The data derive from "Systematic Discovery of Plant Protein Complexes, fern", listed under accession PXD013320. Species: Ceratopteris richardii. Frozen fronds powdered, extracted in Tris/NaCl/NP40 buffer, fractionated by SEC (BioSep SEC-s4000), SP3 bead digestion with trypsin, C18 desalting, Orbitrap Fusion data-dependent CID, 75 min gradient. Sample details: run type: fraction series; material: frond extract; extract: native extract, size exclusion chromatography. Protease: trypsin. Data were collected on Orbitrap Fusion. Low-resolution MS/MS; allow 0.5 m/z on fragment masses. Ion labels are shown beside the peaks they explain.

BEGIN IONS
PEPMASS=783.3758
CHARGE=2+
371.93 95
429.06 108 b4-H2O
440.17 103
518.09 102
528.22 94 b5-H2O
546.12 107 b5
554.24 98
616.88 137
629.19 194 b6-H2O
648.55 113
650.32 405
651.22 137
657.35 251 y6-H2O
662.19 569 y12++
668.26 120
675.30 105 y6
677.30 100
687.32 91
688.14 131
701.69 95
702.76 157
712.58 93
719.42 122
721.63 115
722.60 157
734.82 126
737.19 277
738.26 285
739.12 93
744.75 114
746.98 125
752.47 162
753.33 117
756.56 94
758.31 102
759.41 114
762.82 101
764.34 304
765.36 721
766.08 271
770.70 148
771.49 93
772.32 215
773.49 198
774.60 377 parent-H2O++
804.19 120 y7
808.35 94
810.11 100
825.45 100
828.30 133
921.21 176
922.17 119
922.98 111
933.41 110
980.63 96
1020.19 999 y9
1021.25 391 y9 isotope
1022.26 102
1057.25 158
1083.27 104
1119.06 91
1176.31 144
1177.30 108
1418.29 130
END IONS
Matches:
#1 EIFGVTDEDANSIR, probability 90%
Matched intensity: 30%
Cleavages seen: 4 of 13
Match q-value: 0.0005
Protein match: Armadillo-like repeats domain-containing protein (KP509_03G050800, A0A8T2V3Y4)
Species: Ceratopteris richardii